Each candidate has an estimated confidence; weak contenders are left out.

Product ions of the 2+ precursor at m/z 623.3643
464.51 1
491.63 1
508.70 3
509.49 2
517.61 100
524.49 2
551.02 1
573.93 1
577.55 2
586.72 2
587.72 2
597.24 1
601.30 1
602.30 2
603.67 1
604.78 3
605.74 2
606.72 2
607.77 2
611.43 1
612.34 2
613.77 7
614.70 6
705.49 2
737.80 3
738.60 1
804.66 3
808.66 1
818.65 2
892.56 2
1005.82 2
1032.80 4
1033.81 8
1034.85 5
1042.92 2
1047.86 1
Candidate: VLPQASSVFLGK
Confidence: secure
Elemental formula: C58H96N14O16
Calculated mass: 1244.7129 Da
Precursor error: +0.9 ppm
Explained intensity: 63%
Precursor neutral mass: 1244.714 Da
Residues the ladder does not order: V1-L2, P3-A5, S6-K12
Labelled peaks:
464.51 1 ?
491.63 1 ?
508.70 3 ?
509.49 2 ?
517.61 100 y10++
524.49 2 ?
551.02 1 ?
573.93 1 ?
577.55 2 ?
586.72 2 ?
587.72 2 ?
597.24 1 ?
601.30 1 ?
602.30 2 ?
603.67 1 ?
604.78 3 ?
605.74 2 ?
606.72 2 ?
607.77 2 ?
611.43 1 ?
612.34 2 ?
613.77 7 ?
614.70 6 ?
705.49 2 ?
737.80 3 y7
738.60 1 ?
804.66 3 ?
808.66 1 ?
818.65 2 ?
892.56 2 ?
1005.82 2 ?
1032.80 4 ?
1033.81 8 y10
1034.85 5 y10 M+1
1042.92 2 ?
1047.86 1 ?

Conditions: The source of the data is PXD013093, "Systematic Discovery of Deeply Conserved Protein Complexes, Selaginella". Sample species: Selaginella moellendorffii. Experimental condition: run type: fraction series; material: green tissue; extract: native protein extract, size exclusion chromatography; fraction: SEC fraction 04. Proteins were proteolysed with trypsin. Run on Orbitrap Fusion Lumos. Expect fragment mass errors of up to 0.5 m/z.